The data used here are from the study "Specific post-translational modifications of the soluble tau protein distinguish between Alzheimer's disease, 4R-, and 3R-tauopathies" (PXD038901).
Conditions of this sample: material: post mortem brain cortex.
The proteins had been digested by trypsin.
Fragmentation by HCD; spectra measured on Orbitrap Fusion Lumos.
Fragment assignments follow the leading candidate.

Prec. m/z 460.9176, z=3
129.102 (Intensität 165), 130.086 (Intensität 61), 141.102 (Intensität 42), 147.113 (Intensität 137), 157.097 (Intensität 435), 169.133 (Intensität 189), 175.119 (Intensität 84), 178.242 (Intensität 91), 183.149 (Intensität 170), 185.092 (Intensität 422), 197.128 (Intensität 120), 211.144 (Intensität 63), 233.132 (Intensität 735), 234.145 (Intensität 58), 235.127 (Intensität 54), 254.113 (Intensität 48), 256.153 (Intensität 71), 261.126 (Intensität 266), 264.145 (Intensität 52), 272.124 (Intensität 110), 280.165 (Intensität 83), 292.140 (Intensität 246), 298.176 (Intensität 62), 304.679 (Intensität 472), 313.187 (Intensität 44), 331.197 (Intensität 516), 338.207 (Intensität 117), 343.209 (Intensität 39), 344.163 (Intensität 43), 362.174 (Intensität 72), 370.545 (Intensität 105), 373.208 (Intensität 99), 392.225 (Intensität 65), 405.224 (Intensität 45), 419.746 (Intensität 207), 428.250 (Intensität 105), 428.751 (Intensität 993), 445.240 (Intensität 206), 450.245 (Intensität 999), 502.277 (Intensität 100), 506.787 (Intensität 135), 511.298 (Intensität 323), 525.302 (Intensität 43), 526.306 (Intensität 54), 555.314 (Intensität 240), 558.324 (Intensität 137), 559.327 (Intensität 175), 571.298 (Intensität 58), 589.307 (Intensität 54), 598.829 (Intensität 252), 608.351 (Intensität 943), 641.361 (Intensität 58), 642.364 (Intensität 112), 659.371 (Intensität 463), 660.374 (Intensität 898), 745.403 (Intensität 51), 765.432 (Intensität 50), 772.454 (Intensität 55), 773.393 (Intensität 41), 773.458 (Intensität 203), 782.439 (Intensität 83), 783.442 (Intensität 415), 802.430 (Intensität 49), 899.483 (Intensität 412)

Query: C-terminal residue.
The residue is arginine (R).

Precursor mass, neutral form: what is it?
1379.731 Da. Working: subtract the proton mass 1.00728 from the m/z, then multiply by 3.

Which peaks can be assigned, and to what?
a2 at 157.097 | y1 at 175.119 | b2 at 185.092 | b3-H2O at 254.113 | y5 2+ at 256.153 | b3 at 272.124 | internal SPL-H2O at 280.165 | internal PGH at 292.140 | internal SPL at 298.176 | y6 2+ at 304.679 | y3 at 343.209 | y11 3+ at 370.545 | y7 2+ at 373.208 | internal LPGH at 405.224 | y9 2+ at 450.245 | internal PLPGH at 502.277 | y10 2+ at 506.787 | y5 at 511.298 | y11 2+ at 555.314 | y12 2+ at 598.829 | y6 at 608.351 | y7 at 745.403 | b8 at 773.393 | y8 at 802.430 | y9 at 899.483

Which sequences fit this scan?
1) SPSPLPGHPPAPAR | 0.99
Further peaks fit a co-eluting peptide: M[Oxidation]LTINPSK [z=2] - y1 at 147.113 | y2 at 234.145 | b2 at 261.126 | y3 at 331.197 | b3 at 362.174 | y4 at 445.240 | y5 at 558.324 | y6 at 659.371 | y7 at 772.454